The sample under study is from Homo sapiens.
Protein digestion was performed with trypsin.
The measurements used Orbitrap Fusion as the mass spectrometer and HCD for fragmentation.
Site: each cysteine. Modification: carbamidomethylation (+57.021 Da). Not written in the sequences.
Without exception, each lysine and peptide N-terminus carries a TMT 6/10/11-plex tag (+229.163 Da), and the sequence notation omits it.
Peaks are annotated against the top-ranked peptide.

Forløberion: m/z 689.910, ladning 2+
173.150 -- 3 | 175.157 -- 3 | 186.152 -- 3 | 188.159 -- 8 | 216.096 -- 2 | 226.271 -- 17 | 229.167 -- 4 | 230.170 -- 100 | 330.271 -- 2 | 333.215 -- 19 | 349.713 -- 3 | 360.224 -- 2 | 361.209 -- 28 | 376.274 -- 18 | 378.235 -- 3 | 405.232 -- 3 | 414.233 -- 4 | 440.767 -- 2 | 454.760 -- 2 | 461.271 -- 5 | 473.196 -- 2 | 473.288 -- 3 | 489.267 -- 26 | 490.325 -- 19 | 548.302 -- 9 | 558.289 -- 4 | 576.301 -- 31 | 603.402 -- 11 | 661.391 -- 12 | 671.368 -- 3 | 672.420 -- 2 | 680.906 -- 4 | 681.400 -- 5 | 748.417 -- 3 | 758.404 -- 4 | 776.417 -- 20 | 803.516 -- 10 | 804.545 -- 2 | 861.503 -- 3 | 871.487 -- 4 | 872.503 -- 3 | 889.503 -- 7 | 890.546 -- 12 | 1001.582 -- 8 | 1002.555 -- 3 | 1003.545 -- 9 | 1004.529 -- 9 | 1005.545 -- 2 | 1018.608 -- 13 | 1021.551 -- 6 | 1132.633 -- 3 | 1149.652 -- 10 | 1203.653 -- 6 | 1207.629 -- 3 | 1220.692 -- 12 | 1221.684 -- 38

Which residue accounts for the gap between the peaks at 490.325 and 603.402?
A residue mass of 113.084, that of leucine or isoleucine (L/I), matches the observed gap of 113.077.

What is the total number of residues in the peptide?
Peptide length = 8 residues.

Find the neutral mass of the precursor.
The m/z less the proton mass (1.00728), all multiplied by 2, is 1377.805 Da.

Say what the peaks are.
216.096 int. QS; 230.170 cleaved tag; 333.215 a(1); 361.209 b(1); 376.274 y(1); 461.271 a(2); 473.288 y(2)-NH3; 489.267 b(2); 490.325 y(2); 548.302 a(3); 558.289 b(3)-H2O; 576.301 b(3); 603.402 y(3); 671.368 b(4)-H2O; 672.420 y(4)-H2O; 680.906 precursor-H2O^2; 681.400 precursor-NH3^2; 748.417 a(5); 758.404 b(5)-H2O; 776.417 b(5); 803.516 y(5); 861.503 a(6); 871.487 b(6)-H2O; 889.503 b(6); 890.546 y(6); 1001.582 y(7)-NH3; 1003.545 b(7); 1018.608 y(7)

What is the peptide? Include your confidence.
MQSLSLNK
Probability correct: 99%
Runners-up: -

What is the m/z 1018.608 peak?
m/z 1018.608 = y(7); the last 7 residues (QSLSLNK), charge 1+.

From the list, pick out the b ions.
b1, b2, b3, b5, b6 and b7.

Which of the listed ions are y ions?
y1, y2, y3, y5, y6 and y7.